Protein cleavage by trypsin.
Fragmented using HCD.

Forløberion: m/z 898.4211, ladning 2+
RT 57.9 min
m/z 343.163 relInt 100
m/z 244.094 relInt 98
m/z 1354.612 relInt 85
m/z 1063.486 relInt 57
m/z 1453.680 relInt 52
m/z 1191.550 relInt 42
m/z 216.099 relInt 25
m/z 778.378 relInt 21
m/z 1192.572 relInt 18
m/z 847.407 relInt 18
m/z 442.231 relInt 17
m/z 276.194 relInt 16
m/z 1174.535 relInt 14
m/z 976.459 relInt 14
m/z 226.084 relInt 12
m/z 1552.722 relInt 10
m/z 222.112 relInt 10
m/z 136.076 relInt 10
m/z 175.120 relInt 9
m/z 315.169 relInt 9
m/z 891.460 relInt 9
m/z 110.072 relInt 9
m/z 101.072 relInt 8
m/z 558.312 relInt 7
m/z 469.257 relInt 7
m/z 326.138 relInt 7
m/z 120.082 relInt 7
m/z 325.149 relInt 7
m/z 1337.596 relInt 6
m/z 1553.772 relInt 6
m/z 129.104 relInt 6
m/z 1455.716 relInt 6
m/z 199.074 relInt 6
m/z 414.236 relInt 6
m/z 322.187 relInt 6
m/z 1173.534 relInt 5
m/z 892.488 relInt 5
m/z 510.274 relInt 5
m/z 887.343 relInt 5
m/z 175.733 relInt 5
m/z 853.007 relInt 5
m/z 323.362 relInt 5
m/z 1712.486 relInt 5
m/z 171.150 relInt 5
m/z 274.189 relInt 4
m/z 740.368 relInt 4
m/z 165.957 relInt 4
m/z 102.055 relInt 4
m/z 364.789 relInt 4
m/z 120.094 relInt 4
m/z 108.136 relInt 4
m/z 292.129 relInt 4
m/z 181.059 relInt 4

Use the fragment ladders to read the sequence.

A precursor at m/z 898.4211 with charge 2+ means a neutral mass of 1794.828 Da.

Beginning at water plus a proton (19.018), read the y ions from the C-terminus:
y1 175.120: +156.102 = R
y2 322.187: +147.067 = F
y3 469.257: +147.070 = F
y? 847.407: +378.150 = unidentified residues
y? 976.459: +129.052 = E
y? 1063.486: +87.027 = S
y? 1191.550: +128.064 = Q
y? 1354.612: +163.062 = Y
y? 1453.680: +99.068 = V
Whole peptide (MH+) minus the last y ion: 342.15 = unidentified residues

In the b series, reading runs from the N-terminus and begins at a proton (1.007):
b2 244.094: +243.087 = perhaps D + Q, or E + N, or G + W (order unknown)
b3 343.163: +99.069 = V
b4 442.231: +99.068 = V

These singly charged ions give only part of the sequence: {243.087}VVYQSE{378.150}FFR.

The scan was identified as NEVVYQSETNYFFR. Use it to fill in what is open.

Gap 243.087 -> NE (243.086)
Gap 378.150 -> TNY (378.154)
Its calculated mass is 1794.821 Da, and the precursor gives 1794.828.

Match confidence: 99%
Fragment ions: {"175.120": "y1", "322.187": "y2", "469.257": "y3", "847.407": "y6", "976.459": "y7", "1063.486": "y8", "1191.550": "y9", "1354.612": "y10", "1453.680": "y11", "244.094": "b2", "343.163": "b3", "442.231": "b4", "1173.534": "y9-H2O", "1337.596": "y10-NH3", "226.084": "b2-H2O", "325.149": "b3-H2O", "326.138": "b3-NH3", "216.099": "a2", "315.169": "a3", "414.236": "a4", "292.129": "internal-YQ", "101.072": "imm Q", "102.055": "imm E", "120.082": "imm F", "136.076": "imm Y"}